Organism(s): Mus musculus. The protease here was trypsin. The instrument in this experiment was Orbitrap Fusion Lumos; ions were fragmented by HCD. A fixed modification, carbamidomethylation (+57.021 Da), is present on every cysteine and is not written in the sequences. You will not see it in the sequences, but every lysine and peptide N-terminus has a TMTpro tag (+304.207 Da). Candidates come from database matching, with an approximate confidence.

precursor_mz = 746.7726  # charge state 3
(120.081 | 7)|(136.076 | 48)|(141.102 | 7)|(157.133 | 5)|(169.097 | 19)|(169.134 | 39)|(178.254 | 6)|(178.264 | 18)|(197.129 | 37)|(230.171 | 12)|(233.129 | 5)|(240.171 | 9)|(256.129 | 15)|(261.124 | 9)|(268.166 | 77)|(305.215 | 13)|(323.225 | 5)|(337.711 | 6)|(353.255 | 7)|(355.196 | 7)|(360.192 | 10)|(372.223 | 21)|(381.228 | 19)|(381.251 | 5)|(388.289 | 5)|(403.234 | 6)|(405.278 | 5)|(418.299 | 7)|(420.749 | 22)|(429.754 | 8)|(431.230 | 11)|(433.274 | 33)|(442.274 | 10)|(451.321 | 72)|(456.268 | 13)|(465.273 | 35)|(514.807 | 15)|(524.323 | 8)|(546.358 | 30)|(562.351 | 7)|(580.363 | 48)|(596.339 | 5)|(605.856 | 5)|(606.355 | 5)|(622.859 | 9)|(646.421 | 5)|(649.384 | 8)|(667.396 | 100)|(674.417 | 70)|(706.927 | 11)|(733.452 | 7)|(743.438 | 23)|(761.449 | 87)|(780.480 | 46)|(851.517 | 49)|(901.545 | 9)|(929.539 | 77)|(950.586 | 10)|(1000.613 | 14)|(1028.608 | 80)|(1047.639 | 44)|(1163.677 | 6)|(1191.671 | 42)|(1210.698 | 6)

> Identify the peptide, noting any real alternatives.
QLQSPAVYPVALSEK (secure)

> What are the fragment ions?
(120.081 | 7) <n/a>|(136.076 | 48) <immonium Y>|(141.102 | 7) <int PA-CO>|(157.133 | 5) <n/a>|(169.097 | 19) <int PA>|(169.134 | 39) <int PV-CO>|(178.254 | 6) <n/a>|(178.264 | 18) <n/a>|(197.129 | 37) <int PV>|(230.171 | 12) <n/a>|(233.129 | 5) <int YP-CO>|(240.171 | 9) <n/a>|(256.129 | 15) <int SPA>|(261.124 | 9) <int YP>|(268.166 | 77) <int PAV>|(305.215 | 13) <whole tag>|(323.225 | 5) <n/a>|(337.711 | 6) <n/a>|(353.255 | 7) <n/a>|(355.196 | 7) <int SPAV>|(360.192 | 10) <int VYP>|(372.223 | 21) <n/a>|(381.228 | 19) <n/a>|(381.251 | 5) <int PVAL>|(388.289 | 5) <n/a>|(403.234 | 6) <n/a>|(405.278 | 5) <a1>|(418.299 | 7) <n/a>|(420.749 | 22) <n/a>|(429.754 | 8) <n/a>|(431.230 | 11) <int PAVY>|(433.274 | 33) <b1>|(442.274 | 10) <n/a>|(451.321 | 72) <y1>|(456.268 | 13) <n/a>|(465.273 | 35) <n/a>|(514.807 | 15) <n/a>|(524.323 | 8) <y7(2+)>|(546.358 | 30) <b2>|(562.351 | 7) <y2-H2O>|(580.363 | 48) <y2>|(596.339 | 5) <n/a>|(605.856 | 5) <y8(2+)>|(606.355 | 5) <y8(2+)+i>|(622.859 | 9) <n/a>|(646.421 | 5) <a3>|(649.384 | 8) <y3-H2O>|(667.396 | 100) <y3>|(674.417 | 70) <b3>|(706.927 | 11) <n/a>|(733.452 | 7) <a4>|(743.438 | 23) <b4-H2O>|(761.449 | 87) <b4>|(780.480 | 46) <y4>|(851.517 | 49) <y5>|(901.545 | 9) <a6>|(929.539 | 77) <b6>|(950.586 | 10) <y6>|(1000.613 | 14) <a7>|(1028.608 | 80) <b7>|(1047.639 | 44) <y7>|(1163.677 | 6) <a8>|(1191.671 | 42) <b8>|(1210.698 | 6) <y8>

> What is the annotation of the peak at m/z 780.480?
m/z 780.480 is due to y4, that is, the last 4 residues (LSEK), charge 1+.

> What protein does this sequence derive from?
Nicotinate phosphoribosyltransferase (Naprt, Q8CC86), residues 510 to 524.

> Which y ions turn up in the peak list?
y1, y2, y3, y4, y5, y6, y7 and y8.

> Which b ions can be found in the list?
b1, b2, b3, b4, b6, b7 and b8.